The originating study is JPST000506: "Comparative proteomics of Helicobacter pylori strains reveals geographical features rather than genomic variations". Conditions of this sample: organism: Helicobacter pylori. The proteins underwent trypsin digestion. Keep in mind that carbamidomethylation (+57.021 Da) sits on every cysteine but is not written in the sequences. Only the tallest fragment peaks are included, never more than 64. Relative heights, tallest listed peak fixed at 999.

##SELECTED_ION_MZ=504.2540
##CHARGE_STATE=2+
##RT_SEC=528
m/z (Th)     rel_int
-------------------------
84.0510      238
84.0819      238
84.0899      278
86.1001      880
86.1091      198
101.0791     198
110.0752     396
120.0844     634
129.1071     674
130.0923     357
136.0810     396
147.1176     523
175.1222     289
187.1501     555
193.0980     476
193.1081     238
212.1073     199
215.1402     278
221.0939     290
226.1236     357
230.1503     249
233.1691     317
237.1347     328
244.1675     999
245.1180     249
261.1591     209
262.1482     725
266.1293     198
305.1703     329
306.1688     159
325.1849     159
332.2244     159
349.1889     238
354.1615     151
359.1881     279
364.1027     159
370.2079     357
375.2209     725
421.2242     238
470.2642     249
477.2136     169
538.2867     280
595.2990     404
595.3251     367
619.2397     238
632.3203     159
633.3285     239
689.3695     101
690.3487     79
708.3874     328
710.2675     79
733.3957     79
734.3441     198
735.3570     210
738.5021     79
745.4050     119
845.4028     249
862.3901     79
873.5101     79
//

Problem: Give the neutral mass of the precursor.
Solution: 1006.493 Da, from (m/z − 1.00728) × 2.

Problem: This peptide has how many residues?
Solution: Number of residues: 9.

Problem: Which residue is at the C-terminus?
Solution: Lysine, K.

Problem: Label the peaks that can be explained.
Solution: 147.1176 [y1 +K]; 262.1482 [y2 +D]; 375.2209 [y3 +L]; 538.2867 [y4 +Y]; 595.2990 [y5 +G]; 708.3874 [y6 +I]; 245.1180 [y2-NH3]; 84.0819 [immonium K-NH3]

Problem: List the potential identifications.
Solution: {"(-17.03)-QSTIGYLDK": "99%"}

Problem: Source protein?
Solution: phospholipase D (AM496_02630, A0ABD4B6I4, Helicobacter pylori), residues 92 to 100 (not unique: other genes encoding it, 23).

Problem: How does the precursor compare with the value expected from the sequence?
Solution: Calculation gives m/z 504.2558, hence an error of -3.6 ppm.

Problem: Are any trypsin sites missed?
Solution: No missed cleavages.

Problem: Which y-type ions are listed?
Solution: y1, y2, y3, y4, y5 and y6.